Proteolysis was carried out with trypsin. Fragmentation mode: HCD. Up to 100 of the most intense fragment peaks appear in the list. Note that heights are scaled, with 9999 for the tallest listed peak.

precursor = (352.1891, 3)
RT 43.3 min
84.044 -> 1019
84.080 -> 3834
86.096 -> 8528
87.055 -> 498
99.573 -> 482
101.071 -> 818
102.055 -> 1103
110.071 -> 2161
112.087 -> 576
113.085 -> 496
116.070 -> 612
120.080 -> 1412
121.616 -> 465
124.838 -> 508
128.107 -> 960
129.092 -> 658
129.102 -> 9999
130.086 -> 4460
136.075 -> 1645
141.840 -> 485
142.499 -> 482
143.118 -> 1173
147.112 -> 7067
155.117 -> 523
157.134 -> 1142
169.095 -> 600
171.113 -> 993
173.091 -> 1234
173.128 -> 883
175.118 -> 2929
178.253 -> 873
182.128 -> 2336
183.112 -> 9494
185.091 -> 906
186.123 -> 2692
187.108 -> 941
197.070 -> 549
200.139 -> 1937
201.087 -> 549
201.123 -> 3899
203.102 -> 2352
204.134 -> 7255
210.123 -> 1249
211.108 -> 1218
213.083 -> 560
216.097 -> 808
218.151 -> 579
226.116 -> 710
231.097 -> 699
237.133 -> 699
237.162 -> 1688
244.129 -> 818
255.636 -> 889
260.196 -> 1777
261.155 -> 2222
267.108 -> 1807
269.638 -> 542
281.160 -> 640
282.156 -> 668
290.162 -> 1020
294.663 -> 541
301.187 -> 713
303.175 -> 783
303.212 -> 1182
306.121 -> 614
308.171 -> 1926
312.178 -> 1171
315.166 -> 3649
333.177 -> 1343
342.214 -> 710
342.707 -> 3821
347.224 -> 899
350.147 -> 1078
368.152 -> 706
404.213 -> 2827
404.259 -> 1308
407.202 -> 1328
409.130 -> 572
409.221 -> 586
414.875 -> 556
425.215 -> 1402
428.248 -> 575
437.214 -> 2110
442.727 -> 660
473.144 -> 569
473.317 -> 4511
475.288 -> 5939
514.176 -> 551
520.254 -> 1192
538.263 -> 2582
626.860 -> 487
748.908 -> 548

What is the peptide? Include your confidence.
AVHETIAEGK (confidence 99%)

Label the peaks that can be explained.
84.044 imm E-H2O, 84.080 imm K-NH3, 86.096 imm L/I, 102.055 imm E, 110.071 imm H, 129.102 y1-H2O, 130.086 y1-NH3, 143.118 a2, 147.112 y1, 171.113 b2, 186.123 y2-H2O, 187.108 y2-NH3, 204.134 y2, 269.638 b5(2+), 290.162 b3-H2O, 308.171 b3, 315.166 y3-H2O, 333.177 y3, 404.213 y4, 409.221 a4, 437.214 b4, 442.727 y8(2+), 520.254 b5-H2O, 538.263 b5

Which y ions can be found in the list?
y1, y2, y3, y4 and y8.

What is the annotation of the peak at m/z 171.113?
m/z: 171.113 | Ion: b2 | Description: the first 2 residues (AV), charge 1+

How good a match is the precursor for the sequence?
That is an error of 0.0 ppm, since the calculated m/z is 352.1891.